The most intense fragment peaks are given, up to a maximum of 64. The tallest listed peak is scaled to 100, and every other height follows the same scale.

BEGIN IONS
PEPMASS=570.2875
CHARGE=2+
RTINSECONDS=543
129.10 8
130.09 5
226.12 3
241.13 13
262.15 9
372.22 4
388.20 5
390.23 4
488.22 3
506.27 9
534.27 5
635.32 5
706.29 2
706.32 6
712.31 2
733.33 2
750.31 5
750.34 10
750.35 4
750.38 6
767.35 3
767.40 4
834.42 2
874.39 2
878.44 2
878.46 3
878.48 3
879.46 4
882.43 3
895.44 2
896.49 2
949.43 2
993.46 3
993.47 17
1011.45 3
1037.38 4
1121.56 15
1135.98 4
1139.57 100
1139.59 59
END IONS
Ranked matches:
  TRFETDKDK - 99%
Calculated mass: 1138.5619 Da
Mass error: -1.2 ppm
Intensity explained: 48%
Bond coverage: 6 of 8
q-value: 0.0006
Measured neutral mass: 1138.560 Da
Fragment assignments: 390.23 -> y3, 882.43 -> y7, 534.27 -> b4, 635.32 -> b5, 750.34 -> b6, 878.44 -> b7, 993.46 -> b8, 130.09 -> y1-NH3, 372.22 -> y3-H2O, 241.13 -> b2-NH3, 388.20 -> b3-NH3, 733.33 -> b6-NH3, 488.22 -> b8-H2O++, 1139.57 -> prec

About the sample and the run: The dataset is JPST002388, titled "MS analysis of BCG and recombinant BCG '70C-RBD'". Sauton medium cultures; culture filtrate and cell lysate separated by SDS-PAGE; 40 and 60 kDa bands excised, reduced, alkylated, in-gel trypsin digestion; nanoLC on TripleTOF 5600+ in data-dependent mode. The sample: organism: Mycobacterium bovis BCG; medium: Sauton medium; extract: SDS-PAGE gel band, in-gel trypsin digest. Proteolytic enzyme: trypsin. What were the spectra measured on? TripleTOF 5600.